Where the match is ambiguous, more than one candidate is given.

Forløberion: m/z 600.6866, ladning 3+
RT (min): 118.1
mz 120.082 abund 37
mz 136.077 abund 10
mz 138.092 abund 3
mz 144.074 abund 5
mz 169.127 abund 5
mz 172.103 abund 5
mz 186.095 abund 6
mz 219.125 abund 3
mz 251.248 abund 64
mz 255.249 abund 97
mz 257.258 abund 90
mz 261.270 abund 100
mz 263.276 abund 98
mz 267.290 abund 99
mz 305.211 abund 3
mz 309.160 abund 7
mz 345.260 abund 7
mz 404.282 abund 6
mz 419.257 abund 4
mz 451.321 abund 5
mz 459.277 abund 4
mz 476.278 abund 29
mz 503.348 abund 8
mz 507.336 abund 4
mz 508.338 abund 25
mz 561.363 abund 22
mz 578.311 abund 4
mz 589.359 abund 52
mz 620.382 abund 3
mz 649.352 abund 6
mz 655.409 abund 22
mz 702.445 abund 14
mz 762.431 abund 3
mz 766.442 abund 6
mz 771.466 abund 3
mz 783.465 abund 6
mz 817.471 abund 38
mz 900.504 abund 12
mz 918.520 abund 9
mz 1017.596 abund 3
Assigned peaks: 451.32 = y1 +K(+304.21) | 508.34 = y2 +G | 655.41 = y3 +F | 783.47 = y4 +Q | 419.26 = b1 +(+304.21)-N | 476.28 = b2 +G | 589.36 = b3 +I | 702.45 = b4 +I | 817.47 = b5 +D | 918.52 = b6 +T | 1017.60 = b7 +V | 766.44 = y4-NH3 | 900.50 = b6-H2O | 561.36 = a3 | 120.08 = Imm-F
Assignment: (+304.21)-NGIIDTVQFGK(+304.21)
ID confidence: 0.99
Other contenders: none found
Elemental formula: C69[13C]14H136N16[15N]4O23
Monoisotopic mass: 1799.0438 Da
Precursor mass error: -3.3 ppm
Share of listed intensity explained: 31%
Measured neutral mass: 1799.038 Da

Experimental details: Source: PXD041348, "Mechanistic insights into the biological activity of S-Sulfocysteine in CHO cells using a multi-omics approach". Organism of origin: Cricetulus griseus. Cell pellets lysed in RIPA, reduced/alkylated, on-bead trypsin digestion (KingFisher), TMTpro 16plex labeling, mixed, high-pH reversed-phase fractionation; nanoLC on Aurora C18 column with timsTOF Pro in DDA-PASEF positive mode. Conditions of this sample: run type: fraction series; strain: CHO-K1 GS; material: cells; extract: tryptic peptides, high pH reversed-phase fraction; fraction: fraction 3. Cleavage enzyme: trypsin. Instrument | timsTOF Pro.